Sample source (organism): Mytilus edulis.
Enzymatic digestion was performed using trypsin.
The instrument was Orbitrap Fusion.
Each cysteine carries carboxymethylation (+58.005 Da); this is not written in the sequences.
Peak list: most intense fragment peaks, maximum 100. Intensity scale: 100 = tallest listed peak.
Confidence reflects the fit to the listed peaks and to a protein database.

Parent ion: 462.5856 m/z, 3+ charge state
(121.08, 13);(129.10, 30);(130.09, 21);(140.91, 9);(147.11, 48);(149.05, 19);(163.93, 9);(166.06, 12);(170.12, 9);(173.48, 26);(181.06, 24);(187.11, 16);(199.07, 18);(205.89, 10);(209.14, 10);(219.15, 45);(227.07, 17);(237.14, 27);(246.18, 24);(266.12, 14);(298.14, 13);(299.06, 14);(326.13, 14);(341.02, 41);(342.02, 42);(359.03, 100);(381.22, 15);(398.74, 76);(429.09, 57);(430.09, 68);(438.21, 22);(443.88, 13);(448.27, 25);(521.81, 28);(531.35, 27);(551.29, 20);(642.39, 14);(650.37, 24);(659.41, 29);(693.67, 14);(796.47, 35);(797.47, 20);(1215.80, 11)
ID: EDVFVHQTAIVK (confidence 99%)
Modifications: none; Calculated mass: 1384.7351 Da; Precursor mass error: -0.1 ppm; Bonds covered: 7 of 11; Measured neutral mass: 1384.735 Da
Peak annotations:
* 129.10 = y1-18
* 130.09 = y1-17
* 147.11 = y1
* 227.07 = b2-18
* 246.18 = y2
* 326.13 = b3-18
* 398.74 = y7^2
* 438.21 = int. HQTA
* 448.27 = y8^2
* 521.81 = y9^2
* 531.35 = y5
* 642.39 = y6-17
* 659.41 = y6
* 796.47 = y7